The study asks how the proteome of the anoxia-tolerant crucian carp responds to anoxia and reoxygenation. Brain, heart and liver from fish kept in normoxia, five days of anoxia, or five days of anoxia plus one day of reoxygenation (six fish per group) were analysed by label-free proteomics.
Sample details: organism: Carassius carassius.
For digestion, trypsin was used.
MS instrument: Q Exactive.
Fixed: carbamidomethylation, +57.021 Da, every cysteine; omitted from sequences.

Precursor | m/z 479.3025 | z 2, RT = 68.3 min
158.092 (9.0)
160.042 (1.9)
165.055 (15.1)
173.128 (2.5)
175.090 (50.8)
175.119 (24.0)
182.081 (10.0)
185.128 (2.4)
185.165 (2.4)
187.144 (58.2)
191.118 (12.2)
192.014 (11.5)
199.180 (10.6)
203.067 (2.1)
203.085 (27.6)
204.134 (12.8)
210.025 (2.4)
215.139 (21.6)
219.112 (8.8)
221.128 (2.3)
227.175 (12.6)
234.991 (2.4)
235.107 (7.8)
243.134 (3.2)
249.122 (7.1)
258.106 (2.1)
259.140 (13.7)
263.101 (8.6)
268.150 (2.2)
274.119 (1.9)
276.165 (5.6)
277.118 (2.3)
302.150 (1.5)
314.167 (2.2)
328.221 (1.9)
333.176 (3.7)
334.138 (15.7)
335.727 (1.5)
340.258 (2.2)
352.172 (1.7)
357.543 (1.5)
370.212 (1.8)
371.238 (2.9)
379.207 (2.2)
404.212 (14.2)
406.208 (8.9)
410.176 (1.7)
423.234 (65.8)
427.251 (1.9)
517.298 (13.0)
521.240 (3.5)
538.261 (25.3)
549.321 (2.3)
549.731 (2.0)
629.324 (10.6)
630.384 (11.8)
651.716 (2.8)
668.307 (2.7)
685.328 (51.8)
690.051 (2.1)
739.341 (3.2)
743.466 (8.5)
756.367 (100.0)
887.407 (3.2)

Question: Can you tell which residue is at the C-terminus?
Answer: The residue is lysine (K).

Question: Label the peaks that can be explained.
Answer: 187.144 a2; 204.134 y2; 215.139 b2; 328.221 b3; 333.176 y3; 404.212 y4; 517.298 y5; 630.384 y6; 743.466 y7

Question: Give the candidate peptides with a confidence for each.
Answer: TLLILAEGK [99%]
Apparently also in the isolation window: AMAFDFTR [z=2] - 175.119 y1; 203.085 b2; 274.119 b3; 276.165 y2; 423.234 y3; 538.261 y4; 685.328 y5; 756.367 y6; 887.407 y7